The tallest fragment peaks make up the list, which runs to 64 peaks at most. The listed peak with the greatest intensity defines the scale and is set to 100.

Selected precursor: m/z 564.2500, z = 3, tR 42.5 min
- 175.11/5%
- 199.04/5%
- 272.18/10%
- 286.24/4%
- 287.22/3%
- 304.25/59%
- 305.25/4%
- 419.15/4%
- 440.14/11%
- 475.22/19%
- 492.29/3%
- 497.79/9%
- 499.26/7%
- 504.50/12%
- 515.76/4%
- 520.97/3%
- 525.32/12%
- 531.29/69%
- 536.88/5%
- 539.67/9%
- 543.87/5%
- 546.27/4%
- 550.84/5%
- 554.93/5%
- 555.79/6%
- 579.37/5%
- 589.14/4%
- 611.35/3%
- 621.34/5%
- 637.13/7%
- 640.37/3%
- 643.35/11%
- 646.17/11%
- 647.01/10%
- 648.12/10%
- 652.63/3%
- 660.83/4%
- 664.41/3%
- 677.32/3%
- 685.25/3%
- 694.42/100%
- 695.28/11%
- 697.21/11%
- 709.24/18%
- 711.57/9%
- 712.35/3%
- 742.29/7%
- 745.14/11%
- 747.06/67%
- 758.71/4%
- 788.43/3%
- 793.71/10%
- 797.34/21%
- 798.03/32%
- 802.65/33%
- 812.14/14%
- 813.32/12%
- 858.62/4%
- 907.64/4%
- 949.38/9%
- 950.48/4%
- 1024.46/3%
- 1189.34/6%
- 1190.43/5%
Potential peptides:
1) PTAEMLVHDYDDER - firm, 99%
Monoisotopic mass: 1689.7305 Da | Share of listed intensity explained: 49% | Cleavages seen: 11 of 13 | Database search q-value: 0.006 | Source protein: Mesoderm induction early response protein 3 (Mier3, Q3UHF3) | Location: 24-37 | Termini: one end was not made by the enzyme | Order taken from the database: E4-L6
Interpreted peaks: 175.11: y_1, 304.25: y_2, 419.15: y_3, 697.21: y_5, 812.14: y_6, 949.38: y_7, 475.22: y_7^2, 711.57: y_11^2, 747.06: y_12^2, 797.34: y_13^2, 199.04: b_2, 643.35: b_6, 742.29: b_7, 440.14: b_8^2, 497.79: b_9^2, 579.37: b_10^2, 694.42: b_12^2, 758.71: b_13^2, 950.48: y_7 M+1

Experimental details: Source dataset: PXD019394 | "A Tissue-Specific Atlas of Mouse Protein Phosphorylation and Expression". The biological material was derived from Mus musculus. Experimental condition: run type: fraction series; material: testis; extract: phosphopeptides, SCX-IMAC enrichment; fraction: 5. The digestion used trypsin. Fragment spectra were generated by CID and measured on LTQ Orbitrap. Low-resolution MS/MS; allow 0.5 m/z on fragment masses.